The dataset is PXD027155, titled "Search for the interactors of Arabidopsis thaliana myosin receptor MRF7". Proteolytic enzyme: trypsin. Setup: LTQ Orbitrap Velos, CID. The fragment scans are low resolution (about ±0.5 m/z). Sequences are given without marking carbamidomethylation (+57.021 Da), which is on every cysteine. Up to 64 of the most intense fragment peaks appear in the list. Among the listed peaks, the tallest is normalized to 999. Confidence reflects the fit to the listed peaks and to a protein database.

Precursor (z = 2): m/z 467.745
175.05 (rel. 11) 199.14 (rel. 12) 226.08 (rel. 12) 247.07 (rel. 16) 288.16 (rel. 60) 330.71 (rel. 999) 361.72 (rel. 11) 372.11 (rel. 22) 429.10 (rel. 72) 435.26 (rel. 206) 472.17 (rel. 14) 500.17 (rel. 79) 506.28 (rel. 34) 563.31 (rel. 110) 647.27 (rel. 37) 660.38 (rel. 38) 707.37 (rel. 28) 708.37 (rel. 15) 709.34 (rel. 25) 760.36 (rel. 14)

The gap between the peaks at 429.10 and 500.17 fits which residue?
Gap: 71.07 | Match: alanine (A) | Residue mass: 71.04

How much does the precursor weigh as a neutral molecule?
(m/z − 1.00728) × 2 = 933.475 Da.

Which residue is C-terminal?
Arginine, symbol R.

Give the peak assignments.
288.16 = y2 +LR, 435.26 = y3 +M(ox), 506.28 = y4 +A, 707.37 = y6 +NS, 429.10 = b4, 500.17 = b5 +A, 647.27 = b6 +M(ox), 760.36 = b7 +L, 708.37 = y6 13C

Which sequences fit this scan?
QVNSAM(ox)LR, very strong, 99%

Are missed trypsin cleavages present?
None were missed.

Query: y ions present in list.
y2, y3, y4 and y6.

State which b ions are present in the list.
b4, b5, b6 and b7.

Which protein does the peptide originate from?
PX domain-containing protein EREL1 (EREL1, F4JTJ2), residues 686 to 693; number of other genes with the same peptide: 3.